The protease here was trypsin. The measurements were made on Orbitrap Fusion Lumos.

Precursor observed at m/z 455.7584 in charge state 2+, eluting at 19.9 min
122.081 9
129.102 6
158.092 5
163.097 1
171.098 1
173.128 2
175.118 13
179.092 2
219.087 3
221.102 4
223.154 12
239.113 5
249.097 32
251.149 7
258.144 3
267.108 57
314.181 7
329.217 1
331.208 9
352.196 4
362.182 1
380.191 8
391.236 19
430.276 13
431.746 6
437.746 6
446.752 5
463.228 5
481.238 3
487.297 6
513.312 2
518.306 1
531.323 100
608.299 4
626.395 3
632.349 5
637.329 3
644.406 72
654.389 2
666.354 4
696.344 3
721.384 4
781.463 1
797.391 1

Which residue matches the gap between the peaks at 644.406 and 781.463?
They sit 137.057 apart, and that matches histidine (H) (residue mass 137.059).

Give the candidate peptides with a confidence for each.
1. [+42.0106]-SHITVGVR (99%)

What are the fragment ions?
158.092 [y1-NH3]; 175.118 [y1]; 223.154 [int. HI-CO]; 239.113 [a2]; 249.097 [b2-H2O]; 251.149 [int. HI]; 258.144 [int. TVG]; 267.108 [b2]; 314.181 [y3-NH3]; 331.208 [y3]; 352.196 [a3]; 362.182 [b3-H2O]; 380.191 [b3]; 391.236 [y7^2]; 430.276 [y4]; 446.752 [precursor-H2O^2]; 463.228 [b4-H2O]; 481.238 [b4]; 513.312 [y5-H2O]; 531.323 [y5]; 626.395 [y6-H2O]; 637.329 [b6]; 644.406 [y6]; 781.463 [y7]

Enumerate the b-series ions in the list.
b2, b3, b4 and b6.

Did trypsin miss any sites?
No missed sites.

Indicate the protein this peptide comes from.
Kinesin-16 (SS50377_14521, V6LPB5), residues 2 to 9.

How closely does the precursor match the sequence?
Expected m/z 455.7589; deviation -1.1 ppm.